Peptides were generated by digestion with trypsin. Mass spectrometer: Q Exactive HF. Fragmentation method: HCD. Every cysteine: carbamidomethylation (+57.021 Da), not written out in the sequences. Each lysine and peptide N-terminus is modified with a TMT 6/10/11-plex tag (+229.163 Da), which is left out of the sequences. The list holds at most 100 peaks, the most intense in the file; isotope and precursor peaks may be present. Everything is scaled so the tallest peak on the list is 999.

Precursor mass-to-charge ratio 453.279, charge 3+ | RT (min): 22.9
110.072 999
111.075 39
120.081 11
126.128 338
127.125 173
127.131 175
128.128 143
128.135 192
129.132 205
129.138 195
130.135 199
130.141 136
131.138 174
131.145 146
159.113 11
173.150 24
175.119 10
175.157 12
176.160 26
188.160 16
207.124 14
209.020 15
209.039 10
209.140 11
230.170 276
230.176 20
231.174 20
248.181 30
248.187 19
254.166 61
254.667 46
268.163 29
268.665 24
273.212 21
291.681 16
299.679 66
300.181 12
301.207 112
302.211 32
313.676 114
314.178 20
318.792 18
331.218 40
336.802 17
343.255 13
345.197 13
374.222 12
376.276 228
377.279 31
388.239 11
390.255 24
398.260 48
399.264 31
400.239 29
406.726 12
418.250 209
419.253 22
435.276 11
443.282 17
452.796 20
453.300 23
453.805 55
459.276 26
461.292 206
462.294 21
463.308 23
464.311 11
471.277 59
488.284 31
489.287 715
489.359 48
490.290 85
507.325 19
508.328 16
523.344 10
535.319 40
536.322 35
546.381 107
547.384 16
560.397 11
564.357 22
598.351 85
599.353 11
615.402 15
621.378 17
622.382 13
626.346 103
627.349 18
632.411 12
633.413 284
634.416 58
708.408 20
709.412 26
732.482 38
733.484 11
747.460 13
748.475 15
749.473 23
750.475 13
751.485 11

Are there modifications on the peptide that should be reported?
No, none to report.

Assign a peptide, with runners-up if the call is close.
{"TSAHVSGIK": "99%"}

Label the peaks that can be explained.
376.276 is y1, 489.359 is y2, 546.381 is y3, 633.413 is y4, 732.482 is y5, 435.276 is y6^2+, 331.218 is b1, 418.250 is b2, 489.287 is b3, 626.346 is b4, 313.676 is b4^2+, 406.726 is b6^2+, 615.402 is y4-H2O, 400.239 is b2-H2O, 471.277 is b3-H2O, 390.255 is a2, 461.292 is a3, 598.351 is a4, 110.072 is Imm-H, 230.170 is cleaved tag, 126.128 is reporter ion, 127.125 is reporter ion, 127.131 is reporter ion, 128.128 is reporter ion, 128.135 is reporter ion, 129.132 is reporter ion, 129.138 is reporter ion, 130.135 is reporter ion, 130.141 is reporter ion, 131.138 is reporter ion, 131.145 is reporter ion, 111.075 is Imm-H isotope, 231.174 is cleaved tag isotope, 314.178 is b4^2+ isotope, 377.279 is y1 isotope, 419.253 is b2 isotope, 462.294 is a3 isotope, 490.290 is b3 isotope, 547.384 is y3 isotope, 599.353 is a4 isotope, 627.349 is b4 isotope, 634.416 is y4 isotope, 733.484 is y5 isotope

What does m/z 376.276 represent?
The peak at m/z 376.276 belongs to y1, i.e. the last residue (K), charge 1+.

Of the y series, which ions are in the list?
y1, y2, y3, y4, y5 and y6.